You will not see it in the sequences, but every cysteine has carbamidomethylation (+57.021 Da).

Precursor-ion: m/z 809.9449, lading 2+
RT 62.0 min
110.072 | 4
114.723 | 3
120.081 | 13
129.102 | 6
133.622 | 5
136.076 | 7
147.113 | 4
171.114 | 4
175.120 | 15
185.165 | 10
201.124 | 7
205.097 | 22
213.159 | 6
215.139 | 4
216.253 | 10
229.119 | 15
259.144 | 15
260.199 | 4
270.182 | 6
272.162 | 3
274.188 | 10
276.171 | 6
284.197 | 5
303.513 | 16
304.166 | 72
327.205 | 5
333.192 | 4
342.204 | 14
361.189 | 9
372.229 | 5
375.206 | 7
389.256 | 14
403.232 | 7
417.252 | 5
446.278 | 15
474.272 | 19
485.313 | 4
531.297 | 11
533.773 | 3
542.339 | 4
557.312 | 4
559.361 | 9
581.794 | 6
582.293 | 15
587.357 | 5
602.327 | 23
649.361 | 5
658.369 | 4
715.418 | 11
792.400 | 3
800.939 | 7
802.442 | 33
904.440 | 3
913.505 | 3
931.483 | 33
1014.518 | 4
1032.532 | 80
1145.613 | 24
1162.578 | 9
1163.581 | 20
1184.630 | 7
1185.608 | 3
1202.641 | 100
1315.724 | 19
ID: FGVIGLTESLAQEVR, 99%
Mass error: +1.6 ppm
Matched intensity: 77%
Cleavages seen: 13 of 14
Order not shown by the fragments: F1-G2
Interpreted peaks: [(120.081, "immonium F"), (171.114, "internal IG"), (175.120, "y(1)"), (185.165, "internal VI-CO"), (201.124, "internal SL"), (205.097, "b(2)"), (213.159, "internal VI"), (215.139, "internal LT"), (229.119, "internal EV"), (270.182, "internal GVI"), (272.162, "internal GLT"), (274.188, "y(2)"), (276.171, "a(3)"), (284.197, "internal IGL"), (304.166, "b(3)"), (327.205, "internal GVIG"), (389.256, "a(4)"), (403.232, "y(3)"), (417.252, "b(4)"), (446.278, "a(5)"), (474.272, "b(5)"), (531.297, "y(4)"), (559.361, "a(6)"), (587.357, "b(6)"), (602.327, "y(5)"), (649.361, "y(12)-H2O^2+"), (658.369, "y(12)^2+"), (715.418, "y(6)"), (800.939, "precursor-H2O^2+"), (802.442, "y(7)"), (931.483, "y(8)"), (1014.518, "y(9)-H2O"), (1032.532, "y(9)"), (1145.613, "y(10)"), (1184.630, "y(11)-H2O"), (1185.608, "y(11)-NH3"), (1202.641, "y(11)"), (1315.724, "y(12)")]

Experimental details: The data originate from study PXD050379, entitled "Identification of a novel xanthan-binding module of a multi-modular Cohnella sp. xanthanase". The sample was taken from Cohnella sp. Recorded for this sample: strain: 56 VKM B-36720; genome: JAZDQE000000000; material: culture supernatant (secretome); extract: in-gel tryptic digest. Enzyme: trypsin. MS2 spectra: HCD, acquired on Q Exactive HF.